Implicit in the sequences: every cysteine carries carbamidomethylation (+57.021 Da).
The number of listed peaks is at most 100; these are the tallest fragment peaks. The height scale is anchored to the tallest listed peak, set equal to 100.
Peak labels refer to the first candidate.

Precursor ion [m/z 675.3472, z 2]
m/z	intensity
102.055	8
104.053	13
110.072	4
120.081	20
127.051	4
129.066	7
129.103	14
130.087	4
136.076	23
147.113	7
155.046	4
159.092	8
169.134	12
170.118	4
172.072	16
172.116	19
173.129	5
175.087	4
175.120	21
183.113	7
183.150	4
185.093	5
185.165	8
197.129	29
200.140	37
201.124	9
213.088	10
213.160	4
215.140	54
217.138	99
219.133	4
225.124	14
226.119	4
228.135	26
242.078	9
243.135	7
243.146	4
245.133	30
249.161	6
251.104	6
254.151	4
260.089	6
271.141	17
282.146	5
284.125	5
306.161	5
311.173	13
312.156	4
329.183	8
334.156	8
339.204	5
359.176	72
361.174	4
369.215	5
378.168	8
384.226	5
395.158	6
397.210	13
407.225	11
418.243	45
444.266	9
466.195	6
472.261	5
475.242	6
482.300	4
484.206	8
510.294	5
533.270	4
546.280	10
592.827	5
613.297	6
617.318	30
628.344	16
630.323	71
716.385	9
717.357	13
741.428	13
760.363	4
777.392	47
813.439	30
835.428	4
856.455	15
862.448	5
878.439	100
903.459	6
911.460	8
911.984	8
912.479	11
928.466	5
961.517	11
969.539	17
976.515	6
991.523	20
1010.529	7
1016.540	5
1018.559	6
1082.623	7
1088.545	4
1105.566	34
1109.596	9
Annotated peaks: y1 at 175.120, y4 at 418.243, y5 at 533.270, y6 at 630.323, y7 at 777.392, y8 at 878.439, y9 at 991.523, y10 at 1105.566, b2 at 245.133, b3 at 359.176, b4 at 472.261, y6-NH3 at 613.297, y7-NH3 at 760.363, y10-NH3 at 1088.545, a2 at 217.138, a4 at 444.266, PD-CO internal at 185.093, IT-H2O internal at 197.129, IN-CO internal at 200.140, PD internal at 213.088, IT internal at 215.140, IN internal at 228.135, DGS-H2O internal at 242.078, DGS internal at 260.089, NIT-H2O internal at 311.173, NIT internal at 329.183, M immonium at 104.053, F immonium at 120.081
Best match: MINITFPDGSVR
Estimated probability: 0.99
PTMs: none
Monoisotopic mass: 1348.6809 Da
Precursor mass error: -0.8 ppm
Bond coverage: 8 of 11
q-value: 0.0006
Observed mass: 1348.680 Da
Order not fixed by the main ion series: M1-I2, G9-V11
Another precursor seems to contribute: EIGSDYIVVGRPITAAEDPVAAYHR [z=4] - b2 at 243.135, y3 at 475.242, y4 at 546.280, y5 at 617.318, y6 at 716.385, y7 at 813.439, y8 at 928.466

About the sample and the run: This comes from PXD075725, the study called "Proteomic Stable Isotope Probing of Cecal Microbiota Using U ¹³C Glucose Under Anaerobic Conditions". The proteins had been digested by trypsin. Instrument = Orbitrap Fusion Lumos; fragmentation = HCD.